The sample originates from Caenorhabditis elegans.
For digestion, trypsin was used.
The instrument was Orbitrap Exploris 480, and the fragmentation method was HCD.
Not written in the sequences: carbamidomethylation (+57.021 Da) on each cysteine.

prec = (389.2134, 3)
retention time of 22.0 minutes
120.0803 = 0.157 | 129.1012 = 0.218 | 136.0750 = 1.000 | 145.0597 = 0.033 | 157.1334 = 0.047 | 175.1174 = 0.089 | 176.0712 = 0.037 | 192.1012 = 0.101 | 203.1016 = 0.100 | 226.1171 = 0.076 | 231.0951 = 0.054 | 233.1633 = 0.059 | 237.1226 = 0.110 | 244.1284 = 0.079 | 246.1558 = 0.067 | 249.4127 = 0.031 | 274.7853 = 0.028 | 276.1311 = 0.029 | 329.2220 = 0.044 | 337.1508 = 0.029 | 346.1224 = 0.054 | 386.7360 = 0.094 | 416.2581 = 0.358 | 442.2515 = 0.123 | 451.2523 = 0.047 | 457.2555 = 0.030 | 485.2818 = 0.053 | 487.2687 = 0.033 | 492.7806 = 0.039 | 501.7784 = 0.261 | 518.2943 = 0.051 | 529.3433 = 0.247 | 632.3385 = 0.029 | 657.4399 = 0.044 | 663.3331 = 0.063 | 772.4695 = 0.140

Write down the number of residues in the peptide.
The peptide has 10 residues.

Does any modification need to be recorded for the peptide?
No, nothing to report.

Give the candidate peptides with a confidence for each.
YTEDKLGLAR 0.99

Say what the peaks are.
136.08 Y immonium, 175.12 y(1)+, 203.10 internal TE-CO, 231.10 internal TE, 237.12 a(2)+, 244.13 internal DK, 246.16 y(2)+, 329.22 y(6)++, 346.12 internal TED, 386.74 y(7)++, 416.26 y(4)+, 442.25 y(8)-H2O++, 451.25 y(8)++, 492.78 y(9)-H2O++, 501.78 y(9)++, 529.34 y(5)+, 657.44 y(6)+, 772.47 y(7)+

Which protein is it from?
Bifunctional glyoxylate cycle protein (icl-1, Q10663), residues 666 to 675.

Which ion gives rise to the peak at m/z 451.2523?
m/z 451.2523: y(8)++, the last 8 residues (EDKLGLAR), charge 2+.

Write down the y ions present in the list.
y1, y2, y4, y5, y6, y7, y8 and y9.

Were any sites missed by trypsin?
1 found, after K5.